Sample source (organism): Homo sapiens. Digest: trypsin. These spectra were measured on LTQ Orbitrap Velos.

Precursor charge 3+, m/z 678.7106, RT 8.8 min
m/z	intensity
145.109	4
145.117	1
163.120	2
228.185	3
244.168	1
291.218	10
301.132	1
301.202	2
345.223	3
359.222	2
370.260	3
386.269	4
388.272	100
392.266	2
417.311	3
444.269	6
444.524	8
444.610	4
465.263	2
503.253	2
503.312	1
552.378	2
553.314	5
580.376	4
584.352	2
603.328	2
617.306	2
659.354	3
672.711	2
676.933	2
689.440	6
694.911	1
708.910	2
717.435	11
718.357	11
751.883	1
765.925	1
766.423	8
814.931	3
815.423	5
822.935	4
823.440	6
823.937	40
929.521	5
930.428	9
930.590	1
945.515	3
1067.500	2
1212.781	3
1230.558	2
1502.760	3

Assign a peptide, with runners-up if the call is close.
[iTRAQ4plex]-K[iTRAQ4plex]YHPDTNK[iTRAQ4plex]DDPK[iTRAQ4plex] (prob. 0.99)

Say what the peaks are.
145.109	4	n/a
145.117	1	n/a
163.120	2	n/a
228.185	3	n/a
244.168	1	n/a
291.218	10	y1
301.132	1	int(YH)
301.202	2	n/a
345.223	3	n/a
359.222	2	b3(2+)
370.260	3	y2-18
386.269	4	n/a
388.272	100	y2
392.266	2	n/a
417.311	3	b1
444.269	6	n/a
444.524	8	n/a
444.610	4	n/a
465.263	2	b5(2+)
503.253	2	n/a
503.312	1	n/a
552.378	2	a2
553.314	5	y7(2+)
580.376	4	b2
584.352	2	n/a
603.328	2	int(DTNK[iTRAQ4plex])
617.306	2	int(NK[iTRAQ4plex]DD)
659.354	3	y9(2+)
672.711	2	precursor-18(3+)
676.933	2	n/a
689.440	6	a3
694.911	1	n/a
708.910	2	b8(2+)
717.435	11	b3
718.357	11	n/a
751.883	1	n/a
765.925	1	n/a
766.423	8	b9(2+)
814.931	3	b10-18(2+)
815.423	5	b10-17(2+)
822.935	4	n/a
823.440	6	n/a
823.937	40	b10(2+)
929.521	5	b5
930.428	9	n/a
930.590	1	n/a
945.515	3	n/a
1067.500	2	n/a
1212.781	3	n/a
1230.558	2	n/a
1502.760	3	n/a

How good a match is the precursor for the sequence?
m/z calculated: 678.7082. Resulting error: +3.5 ppm.